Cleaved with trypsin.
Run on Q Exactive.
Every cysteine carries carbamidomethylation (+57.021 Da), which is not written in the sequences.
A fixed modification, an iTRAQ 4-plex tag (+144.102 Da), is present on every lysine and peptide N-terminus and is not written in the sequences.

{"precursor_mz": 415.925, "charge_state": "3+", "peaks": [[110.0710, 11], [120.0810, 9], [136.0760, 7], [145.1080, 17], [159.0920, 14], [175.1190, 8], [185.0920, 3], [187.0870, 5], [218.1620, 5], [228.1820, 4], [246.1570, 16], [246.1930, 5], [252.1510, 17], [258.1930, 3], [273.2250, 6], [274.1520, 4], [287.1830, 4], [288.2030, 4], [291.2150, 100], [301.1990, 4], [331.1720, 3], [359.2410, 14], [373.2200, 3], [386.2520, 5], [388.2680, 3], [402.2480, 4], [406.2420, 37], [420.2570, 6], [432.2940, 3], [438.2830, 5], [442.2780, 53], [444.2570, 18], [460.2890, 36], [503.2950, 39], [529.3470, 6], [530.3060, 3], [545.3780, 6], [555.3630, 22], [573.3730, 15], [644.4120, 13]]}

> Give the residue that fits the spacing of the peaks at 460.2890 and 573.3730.
Spacing 113.0840 -> leucine or isoleucine (L/I), residue mass 113.0841.

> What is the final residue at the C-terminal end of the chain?
Lysine, written K.

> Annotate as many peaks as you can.
291.2150 -> y1 +K | 406.2420 -> y2 +D | 503.2950 -> y3 +P | 252.1510 -> y3++ | 246.1570 -> b1 +T | 359.2410 -> b2 +I | 460.2890 -> b3 +T | 573.3730 -> b4 +I | 644.4120 -> b5 +A | 442.2780 -> b3-H2O | 555.3630 -> b4-H2O | 218.1620 -> a1 | 432.2940 -> a3 | 545.3780 -> a4 | 145.1080 -> cleaved tag

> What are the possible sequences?
TITIAVPDK (confident, 99%)

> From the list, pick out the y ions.
y1, y2 and y3.